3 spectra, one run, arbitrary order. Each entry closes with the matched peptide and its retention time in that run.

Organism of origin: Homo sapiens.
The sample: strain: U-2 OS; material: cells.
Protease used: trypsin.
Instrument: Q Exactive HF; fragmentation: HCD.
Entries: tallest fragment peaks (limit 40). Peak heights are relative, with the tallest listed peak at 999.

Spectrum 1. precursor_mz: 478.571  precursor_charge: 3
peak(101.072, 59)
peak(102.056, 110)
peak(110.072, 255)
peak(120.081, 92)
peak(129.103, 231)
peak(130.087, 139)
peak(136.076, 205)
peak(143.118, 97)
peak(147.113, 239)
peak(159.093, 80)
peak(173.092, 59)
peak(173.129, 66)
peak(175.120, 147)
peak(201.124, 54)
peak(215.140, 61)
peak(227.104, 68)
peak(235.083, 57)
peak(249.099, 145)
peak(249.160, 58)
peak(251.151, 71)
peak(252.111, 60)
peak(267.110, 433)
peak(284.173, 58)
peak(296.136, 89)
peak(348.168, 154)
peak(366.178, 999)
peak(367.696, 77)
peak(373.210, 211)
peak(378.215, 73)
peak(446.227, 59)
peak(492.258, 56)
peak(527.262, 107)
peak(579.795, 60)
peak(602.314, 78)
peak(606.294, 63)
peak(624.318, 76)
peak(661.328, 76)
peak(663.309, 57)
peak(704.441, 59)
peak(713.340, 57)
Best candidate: SAHLTNPWNEHK
Estimated confidence: very strong
Marked peaks: 110.072: imm(H), 147.113: y1, 129.103: y1-H2O, 348.168: y5-H2O^2+, 130.087: y1-NH3, 102.056: imm(E), 527.262: y4, 296.136: b3, 159.093: imm(W), 624.318: b6, 284.173: y2, 713.340: y5, 492.258: b5-H2O
RT: 26.3 min

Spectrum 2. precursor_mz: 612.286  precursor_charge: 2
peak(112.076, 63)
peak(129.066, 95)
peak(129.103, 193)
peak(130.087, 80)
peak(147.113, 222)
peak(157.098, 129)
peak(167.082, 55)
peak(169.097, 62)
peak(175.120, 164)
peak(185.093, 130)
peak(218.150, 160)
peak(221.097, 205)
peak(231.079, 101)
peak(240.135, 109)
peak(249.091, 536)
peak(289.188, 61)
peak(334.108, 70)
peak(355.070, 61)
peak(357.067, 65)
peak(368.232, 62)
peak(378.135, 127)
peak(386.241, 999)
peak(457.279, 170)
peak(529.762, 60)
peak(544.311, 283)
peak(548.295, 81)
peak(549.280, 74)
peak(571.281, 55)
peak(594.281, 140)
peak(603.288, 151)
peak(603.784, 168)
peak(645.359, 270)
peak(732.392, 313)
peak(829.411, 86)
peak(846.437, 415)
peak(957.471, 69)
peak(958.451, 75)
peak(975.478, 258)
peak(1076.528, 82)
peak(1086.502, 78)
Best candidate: M(ox)TENSTSAPAAK
Estimated confidence: very strong
Marked peaks: 386.241: y4, 249.091: b2, 846.437: y9, 732.392: y8, 544.311: y6, 645.359: y7, 975.478: y10, 147.113: y1, 221.097: a2, 129.103: y1-H2O, 457.279: y5, 218.150: y2, 185.093: b2-CH4SO, 378.135: b3, 240.135: int. APA, 231.079: b2-H2O, 829.411: y9-NH3, 1076.528: y11, 130.087: y1-NH3, 958.451: y10-NH3, 957.471: y10-H2O, 368.232: y4-H2O, 169.097: int. AP, 289.188: y3, 529.762: y11-H2O^2+
RT: 7.0 min

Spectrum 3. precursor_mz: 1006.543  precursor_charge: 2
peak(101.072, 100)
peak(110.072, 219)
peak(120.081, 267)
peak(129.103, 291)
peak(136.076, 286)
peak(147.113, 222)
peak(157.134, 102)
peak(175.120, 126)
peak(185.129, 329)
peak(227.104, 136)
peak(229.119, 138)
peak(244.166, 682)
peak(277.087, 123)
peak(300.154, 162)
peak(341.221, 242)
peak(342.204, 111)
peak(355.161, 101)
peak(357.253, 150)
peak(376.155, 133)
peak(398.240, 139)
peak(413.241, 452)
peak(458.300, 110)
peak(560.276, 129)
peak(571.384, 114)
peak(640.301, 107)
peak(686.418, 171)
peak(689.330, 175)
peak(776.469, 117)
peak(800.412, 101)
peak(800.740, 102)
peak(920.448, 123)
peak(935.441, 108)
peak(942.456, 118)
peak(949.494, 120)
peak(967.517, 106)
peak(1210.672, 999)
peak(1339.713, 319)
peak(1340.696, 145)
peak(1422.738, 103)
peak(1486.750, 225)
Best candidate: LALDLM(ox)EPEQAVDLTLPK
Estimated confidence: very strong
Marked peaks: 1210.672: y11, 244.166: y2, 413.241: b4, 185.129: b2, 1339.713: y12, 129.103: y1-H2O, 1486.750: y13, 147.113: y1, 300.154: int. ALD, 357.253: y3, 229.119: int. LD, 227.104: int. EP, 376.155: int. DLM(ox), 277.087: int. M(ox)E, 571.384: y5, 342.204: int. LDL, 458.300: y4, 640.301: int. PEQAVD, 157.134: a2, 355.161: int. PEQ, 101.072: imm(Q)
RT: 96.0 min